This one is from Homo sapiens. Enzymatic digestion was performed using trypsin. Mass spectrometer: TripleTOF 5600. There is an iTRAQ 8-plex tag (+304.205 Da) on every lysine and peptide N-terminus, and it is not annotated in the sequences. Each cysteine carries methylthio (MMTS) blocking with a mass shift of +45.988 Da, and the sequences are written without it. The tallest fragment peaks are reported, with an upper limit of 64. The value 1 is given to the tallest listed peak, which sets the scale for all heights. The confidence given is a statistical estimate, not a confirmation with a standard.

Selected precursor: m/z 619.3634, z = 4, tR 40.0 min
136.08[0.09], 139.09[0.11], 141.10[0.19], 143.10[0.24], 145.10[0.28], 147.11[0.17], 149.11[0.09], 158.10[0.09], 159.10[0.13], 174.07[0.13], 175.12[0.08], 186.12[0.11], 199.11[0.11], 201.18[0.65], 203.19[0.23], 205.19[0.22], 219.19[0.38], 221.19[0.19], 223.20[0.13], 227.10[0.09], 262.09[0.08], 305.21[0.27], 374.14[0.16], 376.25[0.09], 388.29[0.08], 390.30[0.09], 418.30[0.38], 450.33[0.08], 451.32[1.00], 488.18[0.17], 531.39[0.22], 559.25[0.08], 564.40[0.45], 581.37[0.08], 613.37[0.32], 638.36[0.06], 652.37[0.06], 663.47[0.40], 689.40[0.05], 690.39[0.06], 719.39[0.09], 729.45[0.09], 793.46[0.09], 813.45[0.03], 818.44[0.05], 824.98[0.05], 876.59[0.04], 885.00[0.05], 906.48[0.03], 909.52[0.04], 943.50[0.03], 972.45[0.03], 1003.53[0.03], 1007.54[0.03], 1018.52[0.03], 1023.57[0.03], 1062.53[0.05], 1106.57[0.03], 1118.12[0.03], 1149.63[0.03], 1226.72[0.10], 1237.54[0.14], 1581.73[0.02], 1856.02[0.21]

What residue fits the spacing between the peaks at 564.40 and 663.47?
The gap equals 99.07 and corresponds to valine (V), which has a residue mass of 99.07.

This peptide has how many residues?
Residue count: 13.

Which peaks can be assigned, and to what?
[(451.32, "y1"), (564.40, "y2"), (663.47, "y3"), (876.59, "y5"), (418.30, "b1"), (613.37, "b5++"), (906.48, "b10++"), (390.30, "a1"), (488.18, "internal PEM(+15.99)N"), (305.21, "tag ion")]

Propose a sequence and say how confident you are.
ILM(+15.99)DKPEM(+15.99)NVVLK
ID confidence: secure

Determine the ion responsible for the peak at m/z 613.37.
m/z 613.37: b5++, the first 5 residues (ILMDK), charge 2+.

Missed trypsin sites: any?
No, none.

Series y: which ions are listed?
y1, y2, y3 and y5.

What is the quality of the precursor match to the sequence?
Against the calculated m/z of 619.3677, the error is -6.9 ppm.